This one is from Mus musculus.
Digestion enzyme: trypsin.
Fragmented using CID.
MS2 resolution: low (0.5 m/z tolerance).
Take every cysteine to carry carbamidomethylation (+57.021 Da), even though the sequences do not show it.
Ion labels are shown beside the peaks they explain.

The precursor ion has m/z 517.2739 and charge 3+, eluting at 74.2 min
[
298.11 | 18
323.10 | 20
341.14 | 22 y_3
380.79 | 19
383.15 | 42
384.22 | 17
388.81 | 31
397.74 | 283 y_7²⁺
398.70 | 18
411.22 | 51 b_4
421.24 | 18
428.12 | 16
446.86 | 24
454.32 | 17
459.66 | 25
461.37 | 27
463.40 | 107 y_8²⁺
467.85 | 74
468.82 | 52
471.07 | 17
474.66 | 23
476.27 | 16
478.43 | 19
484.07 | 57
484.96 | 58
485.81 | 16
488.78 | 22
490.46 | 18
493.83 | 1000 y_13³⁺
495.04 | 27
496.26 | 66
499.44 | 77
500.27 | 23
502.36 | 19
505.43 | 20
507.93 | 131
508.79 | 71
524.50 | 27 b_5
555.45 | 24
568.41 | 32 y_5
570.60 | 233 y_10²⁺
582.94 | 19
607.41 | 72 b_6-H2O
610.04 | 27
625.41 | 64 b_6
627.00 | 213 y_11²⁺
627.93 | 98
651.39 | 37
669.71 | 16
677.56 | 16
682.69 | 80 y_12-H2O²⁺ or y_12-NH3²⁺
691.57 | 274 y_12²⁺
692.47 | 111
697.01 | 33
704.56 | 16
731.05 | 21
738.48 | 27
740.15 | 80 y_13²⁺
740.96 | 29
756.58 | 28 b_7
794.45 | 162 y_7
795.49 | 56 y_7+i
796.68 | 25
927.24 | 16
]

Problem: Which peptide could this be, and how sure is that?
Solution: {"APEIITMPENLGHK": "99%"}

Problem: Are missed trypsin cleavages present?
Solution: No, none.

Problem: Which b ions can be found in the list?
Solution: b4, b5, b6 and b7.

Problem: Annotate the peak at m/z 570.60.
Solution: The peak at m/z 570.60 is the ion y_10²⁺, which here means the last 10 residues (ITMPENLGHK), charge 2+.

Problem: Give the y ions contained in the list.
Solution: y3, y5, y7, y8, y10, y11, y12 and y13.